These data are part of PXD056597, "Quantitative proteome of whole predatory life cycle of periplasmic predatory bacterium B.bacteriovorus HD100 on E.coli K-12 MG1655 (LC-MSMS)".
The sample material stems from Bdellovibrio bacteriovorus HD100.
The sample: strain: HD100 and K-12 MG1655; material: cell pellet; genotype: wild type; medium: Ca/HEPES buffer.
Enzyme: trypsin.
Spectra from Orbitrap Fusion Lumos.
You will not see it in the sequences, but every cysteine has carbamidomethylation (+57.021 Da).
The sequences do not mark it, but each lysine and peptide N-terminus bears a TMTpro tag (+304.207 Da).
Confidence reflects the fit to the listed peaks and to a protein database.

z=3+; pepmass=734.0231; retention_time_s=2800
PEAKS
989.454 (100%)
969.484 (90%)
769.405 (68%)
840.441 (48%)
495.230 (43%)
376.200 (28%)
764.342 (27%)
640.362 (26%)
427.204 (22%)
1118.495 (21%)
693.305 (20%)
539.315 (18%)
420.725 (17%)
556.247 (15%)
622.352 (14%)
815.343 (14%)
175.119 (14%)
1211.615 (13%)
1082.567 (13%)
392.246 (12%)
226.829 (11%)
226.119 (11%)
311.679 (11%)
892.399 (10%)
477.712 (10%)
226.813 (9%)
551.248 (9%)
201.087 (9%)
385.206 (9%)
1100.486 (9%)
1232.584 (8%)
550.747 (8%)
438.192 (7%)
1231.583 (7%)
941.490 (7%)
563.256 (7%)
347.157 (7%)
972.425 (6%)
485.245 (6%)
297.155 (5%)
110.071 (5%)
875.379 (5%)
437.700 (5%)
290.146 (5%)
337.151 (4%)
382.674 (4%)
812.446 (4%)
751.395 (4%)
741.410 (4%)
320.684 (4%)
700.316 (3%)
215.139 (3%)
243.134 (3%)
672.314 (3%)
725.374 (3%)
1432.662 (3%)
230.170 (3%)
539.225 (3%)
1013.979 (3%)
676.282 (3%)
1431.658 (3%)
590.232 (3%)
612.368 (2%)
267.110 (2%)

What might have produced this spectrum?
1. SFTEAEIEPQAHEHDR: very high

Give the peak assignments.
110.071 imm H | 175.119 y1+ | 201.087 internal EA | 215.139 internal EI-CO | 226.119 internal PQ | 243.134 internal EI | 267.110 internal HE | 290.146 y2+ | 297.155 internal PQA | 347.157 y5++ | 382.674 y6++ | 392.246 b1+ | 427.204 y3+ | 437.700 y7-H2O++ | 438.192 y7-NH3++ | 495.230 y8++ | 539.225 y4-NH3+ | 539.315 b2+ | 550.747 y9-H2O++ | 551.248 y9-H2O++ 13C | 556.247 y4+ | 563.256 internal PQAHE | 612.368 a3+ | 622.352 b3-H2O+ | 640.362 b3+ | 676.282 y5-NH3+ | 693.305 y5+ | 700.316 internal PQAHEH | 741.410 a4+ | 751.395 b4-H2O+ | 764.342 y6+ | 769.405 b4+ | 812.446 a5+ | 840.441 b5+ | 875.379 y7-NH3+ | 892.399 y7+ | 941.490 a6+ | 969.484 b6+ | 972.425 y8-NH3+ | 989.454 y8+ | 1082.567 b7+ | 1100.486 y9-H2O+ | 1118.495 y9+ | 1211.615 b8+ | 1231.583 y10+ | 1232.584 y10+ 13C | 1431.658 y12+ | 1432.662 y12+ 13C

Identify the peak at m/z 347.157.
m/z 347.157, ion y5++, the last 5 residues (HEHDR), charge 2+.

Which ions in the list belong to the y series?
y1, y2, y3, y4, y5, y6, y7, y8, y9, y10 and y12.

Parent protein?
Isovaleryl-CoA dehydrogenase (Bd1201, Q6MNP2), residues 52 to 67.